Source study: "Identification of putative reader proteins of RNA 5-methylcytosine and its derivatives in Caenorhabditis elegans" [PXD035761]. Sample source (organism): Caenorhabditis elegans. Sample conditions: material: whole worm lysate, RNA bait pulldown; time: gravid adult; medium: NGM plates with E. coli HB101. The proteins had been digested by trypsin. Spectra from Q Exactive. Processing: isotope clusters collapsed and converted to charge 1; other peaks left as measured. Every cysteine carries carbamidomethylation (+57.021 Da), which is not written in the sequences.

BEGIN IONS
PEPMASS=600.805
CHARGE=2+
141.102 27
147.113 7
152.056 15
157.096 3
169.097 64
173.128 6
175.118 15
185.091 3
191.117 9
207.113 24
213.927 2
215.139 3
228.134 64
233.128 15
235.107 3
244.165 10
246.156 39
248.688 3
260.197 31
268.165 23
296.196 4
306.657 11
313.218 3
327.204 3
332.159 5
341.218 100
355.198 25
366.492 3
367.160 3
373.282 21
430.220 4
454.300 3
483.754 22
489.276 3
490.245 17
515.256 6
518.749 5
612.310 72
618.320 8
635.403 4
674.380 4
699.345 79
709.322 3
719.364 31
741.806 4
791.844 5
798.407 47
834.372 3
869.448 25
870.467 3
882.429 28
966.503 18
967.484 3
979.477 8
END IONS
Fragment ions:
- 175.12: y1
- 246.16: y2
- 515.26: y5
- 612.31: y6
- 306.66: y6²⁺
- 699.35: y7
- 798.41: y8
- 869.45: y9
- 966.50: y10
- 483.75: y10²⁺
- 235.11: b2
- 332.16: b3
- 207.11: a2
- 268.17: internal-PAV
- 355.20: internal-PAVS
- 367.16: internal-PPGD
Top candidate: AYPAVSPPGDAR
Probability: 99%
Not ruled out: none
Modified residues: none; Molecular formula: C53H81N15O17; Monoisotopic mass: 1199.5935 Da; Matched intensity: 44%; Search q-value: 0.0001; Protein: NADH-ubiquinone oxidoreductase 75 kDa subunit, mitochondrial (nuo-5, Q9N4Y8); Location: 606-617; Organism: Caenorhabditis elegans; Measured neutral mass: 1199.595 Da; Residues whose order the peaks leave open: A1-Y2, P8-D10